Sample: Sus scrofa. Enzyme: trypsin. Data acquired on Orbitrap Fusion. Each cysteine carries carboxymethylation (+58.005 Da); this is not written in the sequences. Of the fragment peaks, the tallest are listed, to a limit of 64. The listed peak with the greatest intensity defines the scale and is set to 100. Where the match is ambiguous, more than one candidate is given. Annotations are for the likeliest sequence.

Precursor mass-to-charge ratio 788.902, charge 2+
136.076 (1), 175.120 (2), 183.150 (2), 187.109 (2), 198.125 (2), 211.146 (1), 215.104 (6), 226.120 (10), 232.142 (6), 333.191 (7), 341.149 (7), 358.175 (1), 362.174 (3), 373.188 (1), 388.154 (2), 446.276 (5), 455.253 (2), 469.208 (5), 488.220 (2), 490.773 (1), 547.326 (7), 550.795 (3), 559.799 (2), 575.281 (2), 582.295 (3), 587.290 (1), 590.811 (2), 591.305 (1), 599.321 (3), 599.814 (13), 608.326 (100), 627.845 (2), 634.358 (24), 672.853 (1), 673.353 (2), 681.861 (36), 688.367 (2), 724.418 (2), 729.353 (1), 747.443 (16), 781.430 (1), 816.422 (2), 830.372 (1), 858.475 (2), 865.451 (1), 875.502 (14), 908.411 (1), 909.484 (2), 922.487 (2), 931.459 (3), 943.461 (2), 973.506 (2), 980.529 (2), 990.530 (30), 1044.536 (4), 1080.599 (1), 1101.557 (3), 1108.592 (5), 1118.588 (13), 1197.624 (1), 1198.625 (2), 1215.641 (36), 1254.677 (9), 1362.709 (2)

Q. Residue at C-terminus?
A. R (arginine).

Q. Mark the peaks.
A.
175.120: y1 +R
232.142: y2 +G
333.191: y3 +T
446.276: y4 +L
547.326: y5 +T
634.358: y6 +S
747.443: y7 +L
875.502: y8 +Q
990.530: y9 +D
1118.588: y10 +Q
559.799: y10^2+
1215.641: y11 +P
608.326: y11^2+
1362.709: y12 +F
681.861: y12^2+
215.104: b2 +VD
362.174: b3 +F
587.290: b5 +PQ
830.372: b7 +DQ
943.461: b8 +L
858.475: y8-NH3
973.506: y9-NH3
1101.557: y10-NH3
550.795: y10-H2O^2+
1197.624: y11-H2O
1198.625: y11-NH3
599.321: y11-H2O^2+
599.814: y11-NH3^2+
672.853: y12-H2O^2+
673.353: y12-NH3^2+
187.109: a2
198.125: int. PQ-CO
226.120: int. PQ
341.149: int. PQD
373.188: int. FPQ
469.208: int. PQDQ
488.220: int. DFPQ
582.295: int. PQDQL

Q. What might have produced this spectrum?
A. VDFPQDQLSTLTGR (99%)

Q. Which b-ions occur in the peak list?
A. b2, b3, b5, b7 and b8.